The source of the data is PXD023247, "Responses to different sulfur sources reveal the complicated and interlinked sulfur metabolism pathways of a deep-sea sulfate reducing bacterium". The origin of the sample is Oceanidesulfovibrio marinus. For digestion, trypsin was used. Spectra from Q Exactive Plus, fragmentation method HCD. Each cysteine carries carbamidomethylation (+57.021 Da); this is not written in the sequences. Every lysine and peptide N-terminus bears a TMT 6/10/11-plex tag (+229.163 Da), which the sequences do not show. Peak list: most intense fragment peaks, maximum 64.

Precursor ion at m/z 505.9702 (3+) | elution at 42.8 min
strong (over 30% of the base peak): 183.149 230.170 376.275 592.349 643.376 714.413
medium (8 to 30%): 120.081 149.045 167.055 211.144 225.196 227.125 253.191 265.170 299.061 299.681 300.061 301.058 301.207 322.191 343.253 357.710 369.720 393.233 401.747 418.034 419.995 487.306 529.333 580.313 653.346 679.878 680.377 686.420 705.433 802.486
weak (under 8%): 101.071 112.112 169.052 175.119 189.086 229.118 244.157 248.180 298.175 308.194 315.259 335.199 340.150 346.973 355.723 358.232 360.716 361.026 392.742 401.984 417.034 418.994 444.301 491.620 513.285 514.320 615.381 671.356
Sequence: LWNAPLSEK
Certainty: almost certain
PTMs: only the fixed ones
Chemical formula: C65[13C]8H116N14[15N]2O18
Calculated mass: 1514.8863 Da
Backbone bonds with an ion: 7 of 8
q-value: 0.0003
Protein: CGGC domain-containing protein (DQK91_17580, A0A6P1ZGI5)
Observed mass: 1514.889 Da
Fragment matches: 592.349 [y3]; 643.376 [b3]; 714.413 [b4]; 376.275 [y1]; 183.149 [internal-PL-CO]; 230.170 [tag ion]; 705.433 [y4]; 343.253 [b1]; 487.306 [y2-H2O]; 802.486 [y5]; 211.144 [internal-PL]; 401.747 [y5++]; 686.420 [a4]; 529.333 [b2]; 393.233 [y5-NH3++]; 392.742 [y5-H2O++]; 615.381 [a3]; 315.259 [a1]; 298.175 [internal-PLS]; 244.157 [y2-H2O++]